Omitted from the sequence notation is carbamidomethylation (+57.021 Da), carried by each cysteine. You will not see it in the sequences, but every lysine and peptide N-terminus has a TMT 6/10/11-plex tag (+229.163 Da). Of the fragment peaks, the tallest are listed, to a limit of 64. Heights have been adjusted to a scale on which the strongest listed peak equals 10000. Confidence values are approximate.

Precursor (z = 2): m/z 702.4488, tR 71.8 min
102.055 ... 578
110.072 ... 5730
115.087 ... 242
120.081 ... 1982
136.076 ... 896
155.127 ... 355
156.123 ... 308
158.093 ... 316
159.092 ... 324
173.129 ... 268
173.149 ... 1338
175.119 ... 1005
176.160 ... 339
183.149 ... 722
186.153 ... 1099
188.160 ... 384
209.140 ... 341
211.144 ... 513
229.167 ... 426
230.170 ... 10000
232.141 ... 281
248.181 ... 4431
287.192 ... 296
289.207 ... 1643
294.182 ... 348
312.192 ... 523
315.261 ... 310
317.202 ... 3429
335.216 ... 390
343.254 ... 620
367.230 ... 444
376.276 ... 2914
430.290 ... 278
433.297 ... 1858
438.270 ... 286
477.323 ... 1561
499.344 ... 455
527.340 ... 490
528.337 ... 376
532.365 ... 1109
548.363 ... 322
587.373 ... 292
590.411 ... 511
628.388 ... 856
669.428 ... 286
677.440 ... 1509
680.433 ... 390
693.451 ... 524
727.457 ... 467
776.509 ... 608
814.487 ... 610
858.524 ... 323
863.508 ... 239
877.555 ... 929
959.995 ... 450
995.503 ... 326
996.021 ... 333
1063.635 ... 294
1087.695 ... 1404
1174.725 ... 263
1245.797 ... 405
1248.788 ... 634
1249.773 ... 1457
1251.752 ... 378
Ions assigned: y1 +K = 376.28, y2 +T = 477.32, y3 +I = 590.41, y4 +S = 677.44, y5 +V = 776.51, y6 +T = 877.56, y8 +PI = 1087.70, b1 +S = 317.20, b3 +PI = 527.34, b4 +T = 628.39, b5 +V = 727.46, b6 +S = 814.49, a1 = 289.21, a3 = 499.34, internal-PIT-H2O = 294.18, internal-PIT = 312.19, tag ion = 230.17
ID: SPITVSITK
Conf.: 0.99
Formula: C58[13C]8H116N12[15N]2O18
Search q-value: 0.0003
Observed mass: 1402.883 Da
Residues the ladder does not order: P2-I3

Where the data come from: Species of origin: Canis lupus familiaris. The study profiles cerebrospinal fluid proteins in dogs with intervertebral disc herniation and in healthy control dogs, to find disease-related proteins and pathways. Nine affected and six healthy dogs were labelled with TMT 10-plex across two multiplexed experiments, each including a pooled internal standard. Metabolomics was done separately. Experimental condition: material: cerebrospinal fluid; multiplexed groups: intervertebral disc herniation and healthy control, with pooled internal standard. Cleaved with trypsin. What were the spectra measured on? Q Exactive Plus.